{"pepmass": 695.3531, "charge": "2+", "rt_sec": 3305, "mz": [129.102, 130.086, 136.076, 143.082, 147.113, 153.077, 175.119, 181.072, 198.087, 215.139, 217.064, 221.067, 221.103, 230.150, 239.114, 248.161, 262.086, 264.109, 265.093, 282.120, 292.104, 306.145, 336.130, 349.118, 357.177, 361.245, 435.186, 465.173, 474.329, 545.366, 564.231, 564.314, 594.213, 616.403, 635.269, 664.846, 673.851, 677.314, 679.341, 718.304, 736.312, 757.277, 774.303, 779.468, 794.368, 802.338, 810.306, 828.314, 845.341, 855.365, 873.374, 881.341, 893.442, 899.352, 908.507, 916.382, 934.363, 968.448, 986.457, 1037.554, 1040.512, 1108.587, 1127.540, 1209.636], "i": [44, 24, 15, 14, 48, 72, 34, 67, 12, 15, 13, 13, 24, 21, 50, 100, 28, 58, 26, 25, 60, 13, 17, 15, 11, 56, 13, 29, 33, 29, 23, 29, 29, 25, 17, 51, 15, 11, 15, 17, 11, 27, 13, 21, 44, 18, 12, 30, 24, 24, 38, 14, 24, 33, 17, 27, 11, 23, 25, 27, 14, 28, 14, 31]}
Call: (carb)-HTAEEYAALLTK - 99%
Mods: carbamylation on the N-terminus
Chemical formula: C61H96N16O21
Error: -1.4 ppm
Matched intensity: 49%
Protein: NmrA-like family domain-containing protein 1 (NMRAL1, Q9HBL8)
Protein's organism: Homo sapiens
Neutral mass: 1388.692 Da
Residues whose order the peaks leave open: none
Ion assignments:
129.102	y1-H2O
130.086	y1-NH3
136.076	Imm-Y
143.082	internal AA
147.113	y1
153.077	a1
181.072	b1
215.139	internal LT
230.150	y2-H2O
248.161	y2
264.109	b2-H2O
282.120	b2
306.145	internal YAA
361.245	y3
435.186	internal EYAA
474.329	y4
545.366	y5
616.403	y6
774.303	b6
779.468	y7
845.341	b7
908.507	y8
916.382	b8
1037.554	y9
1108.587	y10
1209.636	y11

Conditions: Sample origin: Homo sapiens. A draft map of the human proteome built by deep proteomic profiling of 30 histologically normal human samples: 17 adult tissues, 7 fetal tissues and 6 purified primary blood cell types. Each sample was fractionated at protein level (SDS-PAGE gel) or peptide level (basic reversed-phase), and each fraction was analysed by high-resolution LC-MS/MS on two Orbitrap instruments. Recorded for this sample: clinical group: histologically normal; time: adult; material: CD4+ T cells; extract: basic reversed-phase peptide fractionation; method: basic reversed-phase fractionation, LTQ Orbitrap Elite; fraction: 06. Protein cleavage by trypsin. The data were collected using HCD fragmentation.